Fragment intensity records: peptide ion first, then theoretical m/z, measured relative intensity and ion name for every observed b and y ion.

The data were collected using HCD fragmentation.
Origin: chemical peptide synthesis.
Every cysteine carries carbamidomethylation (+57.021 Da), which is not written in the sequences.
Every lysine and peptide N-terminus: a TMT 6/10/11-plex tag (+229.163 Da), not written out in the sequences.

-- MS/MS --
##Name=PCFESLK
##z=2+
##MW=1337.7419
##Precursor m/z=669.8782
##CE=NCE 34
327.2230:40 = b1+
376.2757:999 = y1+
487.2536:310 = b2+
489.3598:290 = y2+
576.3918:899 = y3+
634.3220:320 = b3+
705.4344:509 = y4+
763.3646:749 = b4+
850.3967:460 = b5+
852.5028:430 = y5+
963.4807:470 = b6+
1012.5335:350 = y6+

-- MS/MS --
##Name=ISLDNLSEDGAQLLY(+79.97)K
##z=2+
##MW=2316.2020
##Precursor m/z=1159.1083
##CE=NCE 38
343.2543:639 = b1+
376.2757:759 = y1+
430.2863:539 = b2+
543.3704:230 = b3+
619.3054:509 = y2+
658.3973:999 = b4+
732.3895:350 = y3+
772.4402:440 = b5+
845.4735:270 = y4+
885.5243:320 = b6+
972.5563:160 = b7+
1044.5692:60 = y6+
1101.5907:629 = y7+
1216.6177:460 = y8+
1273.6473:90 = b10+
1344.6844:140 = b11+
1345.6602:80 = y9+
1432.6923:110 = y10+
1472.7430:120 = b12+
1545.7764:50 = y11+
1585.8270:60 = b13+
1659.8192:50 = y12+
1774.8462:30 = y13+

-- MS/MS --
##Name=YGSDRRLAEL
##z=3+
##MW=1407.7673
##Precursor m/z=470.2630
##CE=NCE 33
132.1019:220 = y1+
261.1445:20 = y2+
379.2376:999 = y6++
393.2336:40 = b1+
404.7112:30 = b5++
436.7511:20 = y7++
450.2550:50 = b2+
482.7617:50 = b6++
508.7778:70 = y9++
537.2870:30 = b3+
574.8223:10 = b8++
601.3668:30 = y5+
639.3436:30 = b9++
652.3140:470 = b4+

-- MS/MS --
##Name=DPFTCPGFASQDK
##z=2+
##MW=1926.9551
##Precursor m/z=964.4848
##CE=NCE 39
345.1971:999 = b1+
376.2757:719 = y1+
442.2499:100 = b2+
491.3027:130 = y2+
539.7902:40 = y8++
589.3184:170 = b3+
619.3613:80 = y3+
690.3660:120 = b4+
706.3933:160 = y4+
777.4304:130 = y5+
850.3967:130 = b5+
924.4988:70 = y6+
981.5203:60 = y7+
1078.5730:320 = y8+
1238.6036:80 = y9+
1339.6514:70 = y10+

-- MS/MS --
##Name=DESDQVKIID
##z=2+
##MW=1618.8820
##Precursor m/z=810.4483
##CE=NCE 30
345.1971:130 = b1+
474.2397:120 = b2+
561.2718:30 = b3+
630.8455:589 = b7++
676.2987:360 = b4+
687.3875:899 = b8++
717.4708:120 = y4+
743.9295:999 = b9++
804.3573:100 = b5+
816.5392:40 = y5+
903.4257:90 = b6+
944.5978:170 = y6+
1059.6248:20 = y7+
1146.6567:50 = y8+
1275.6993:50 = y9+

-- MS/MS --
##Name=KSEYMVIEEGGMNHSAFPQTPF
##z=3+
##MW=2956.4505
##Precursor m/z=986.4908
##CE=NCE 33
166.0863:30 = y1+
263.1390:999 = y2+
364.1867:230 = y3+
402.2550:70 = b3++
483.7867:110 = b4++
549.3069:330 = b5++
587.4281:70 = b1+
589.2980:110 = y5+
598.8411:380 = b6++
655.3831:200 = b7++
674.4601:10 = b2+
719.9044:210 = b8++
736.3665:30 = y6+
784.4257:140 = b9++
803.5027:40 = b3+
812.9365:40 = b10++
841.4472:140 = b11++
906.9675:50 = b12++
963.9889:180 = b13++
966.5660:50 = b4+
1032.5183:130 = b14++
1076.0344:180 = b15++
1097.6066:110 = b5+
1111.5530:180 = b16++
1185.0872:230 = b17++
1196.6749:90 = b6+
1297.6428:30 = b19++
1309.7590:60 = b7+
1438.8016:30 = b8+
1567.8442:20 = b9+

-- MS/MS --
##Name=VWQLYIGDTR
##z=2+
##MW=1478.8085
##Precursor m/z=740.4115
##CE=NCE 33
175.1190:70 = y1+
276.1666:999 = y2+
329.2386:210 = b1+
448.2150:20 = y4+
515.3179:80 = b2+
561.2991:20 = y5+
643.3765:130 = b3+
724.3624:30 = y6+
756.4606:140 = b4+
837.4465:40 = y7+
919.5239:100 = b5+
965.5051:40 = y8+
1032.6079:70 = b6+
1089.6294:20 = b7+
1151.5844:130 = y9+
1204.6564:340 = b8+
1305.7041:10 = b9+

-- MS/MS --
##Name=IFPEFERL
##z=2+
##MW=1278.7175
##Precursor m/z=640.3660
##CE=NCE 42
132.1019:80 = y1+
288.2030:320 = y2+
343.2543:999 = b1+
490.3227:969 = b2+
564.3140:230 = y4+
587.3754:90 = b3+
693.3566:70 = y5+
716.4180:749 = b4+
790.4094:280 = y6+
863.4865:100 = b5+
937.4778:150 = y7+
992.5291:100 = b6+

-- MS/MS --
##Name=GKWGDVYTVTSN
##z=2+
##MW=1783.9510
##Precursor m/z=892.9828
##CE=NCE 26
133.0608:50 = y1+
220.0928:80 = y2+
321.1405:90 = y3+
420.2089:40 = y4+
521.2566:50 = y5+
551.3265:130 = b6++
632.8582:240 = b7++
683.3820:709 = b8++
732.9162:919 = b9++
783.4401:999 = b10++
826.9561:390 = b11++
1002.5773:200 = b5+
1101.6458:140 = b6+
1264.7090:150 = b7+
1365.7567:110 = b8+
1464.8251:130 = b9+